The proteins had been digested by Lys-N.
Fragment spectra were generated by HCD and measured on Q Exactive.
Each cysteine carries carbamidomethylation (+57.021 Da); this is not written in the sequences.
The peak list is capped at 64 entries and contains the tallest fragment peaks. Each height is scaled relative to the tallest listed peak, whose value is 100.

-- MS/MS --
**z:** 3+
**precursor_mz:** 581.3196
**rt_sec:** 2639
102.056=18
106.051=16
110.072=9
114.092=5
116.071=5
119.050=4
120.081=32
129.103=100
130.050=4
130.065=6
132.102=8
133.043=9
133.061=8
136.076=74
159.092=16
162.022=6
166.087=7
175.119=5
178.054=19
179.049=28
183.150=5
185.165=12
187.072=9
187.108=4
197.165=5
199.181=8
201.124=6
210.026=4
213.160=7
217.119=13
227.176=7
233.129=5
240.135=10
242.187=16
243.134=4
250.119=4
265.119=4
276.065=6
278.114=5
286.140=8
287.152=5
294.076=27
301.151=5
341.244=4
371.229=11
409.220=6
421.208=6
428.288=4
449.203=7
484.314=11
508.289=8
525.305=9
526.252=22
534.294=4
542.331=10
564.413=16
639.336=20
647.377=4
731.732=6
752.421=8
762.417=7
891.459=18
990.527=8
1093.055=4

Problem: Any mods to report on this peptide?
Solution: No, there is none to report.

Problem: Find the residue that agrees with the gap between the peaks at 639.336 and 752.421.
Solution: The distance between the peaks is 113.085, which fits the residue mass of leucine or isoleucine (L/I), 113.084.

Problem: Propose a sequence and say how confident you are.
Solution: KISVNYGEVIIKEYS 99%

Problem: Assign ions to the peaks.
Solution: 136.076 immonium Y | 526.252 y4 | 639.336 y5 | 102.056 immonium E | 891.459 b8 | 242.187 b2 | 106.051 y1 | 484.314 IIKE internal | 371.229 IKE internal | 542.331 b5 | 525.305 b5-NH3 | 286.140 GEV internal | 752.421 y6 | 990.527 b9 | 762.417 b7 | 449.203 YGEV internal | 421.208 KEY internal | 301.151 SVN internal | 534.294 IKEY internal | 428.288 b4

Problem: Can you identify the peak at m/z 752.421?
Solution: For m/z 752.421, the assignment is y6: the last 6 residues (IIKEYS), charge 1+.

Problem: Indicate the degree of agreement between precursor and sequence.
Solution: The computed m/z is 581.3172; the error is therefore +4.1 ppm.

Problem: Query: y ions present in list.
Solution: y1, y4, y5 and y6.

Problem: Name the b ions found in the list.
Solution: b2, b4, b5, b7, b8 and b9.